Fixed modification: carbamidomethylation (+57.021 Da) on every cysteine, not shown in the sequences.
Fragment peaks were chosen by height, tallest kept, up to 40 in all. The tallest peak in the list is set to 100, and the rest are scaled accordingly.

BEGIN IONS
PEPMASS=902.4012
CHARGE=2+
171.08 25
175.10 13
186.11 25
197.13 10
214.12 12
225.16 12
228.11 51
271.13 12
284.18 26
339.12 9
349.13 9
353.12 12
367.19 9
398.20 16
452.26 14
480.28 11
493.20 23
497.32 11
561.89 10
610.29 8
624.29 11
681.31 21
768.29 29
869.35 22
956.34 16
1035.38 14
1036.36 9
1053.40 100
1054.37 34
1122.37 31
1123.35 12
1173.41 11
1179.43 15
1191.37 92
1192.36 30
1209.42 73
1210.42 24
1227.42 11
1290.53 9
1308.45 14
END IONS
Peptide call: GLLNVSS[Phospho]PSTSGMGSSSR
Probability correct: 95%
PTMs: phosphorylation on S7; Chemical formula: C68H119N22O31PS; Error: +0.5 ppm; Explained intensity: 62%; From protein: Protein REVEILLE 8 (RVE8, Q8RWU3); Protein positions: 176-193; Organism: Arabidopsis thaliana; Observed mass: 1802.788 Da; Stretches of unproven order: G1-L2, S6-S7, G14-S15
Ions assigned:
175.10	y1
349.13	y3
493.20	y5
624.29	y6
681.31	y7
768.29	y8
869.35	y9
956.34	y10
1053.40	y11
171.08	b2
284.18	b3
398.20	b4
497.32	b5
1035.38	y11-H2O
1122.37	y12-H3PO4
561.89	y12-H3PO4++
1209.42	y13-H3PO4
1290.53	y13-NH3
1308.45	y14-H3PO4
480.28	b5-NH3
1054.37	y11 M+1
1123.35	y12-H3PO4 M+1
1210.42	y13-H3PO4 M+1

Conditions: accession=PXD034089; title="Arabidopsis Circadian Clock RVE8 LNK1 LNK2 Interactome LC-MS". Origin (species): Arabidopsis thaliana. Instrument for these spectra: Orbitrap Fusion Lumos. Fragment tolerance: 0.5 m/z.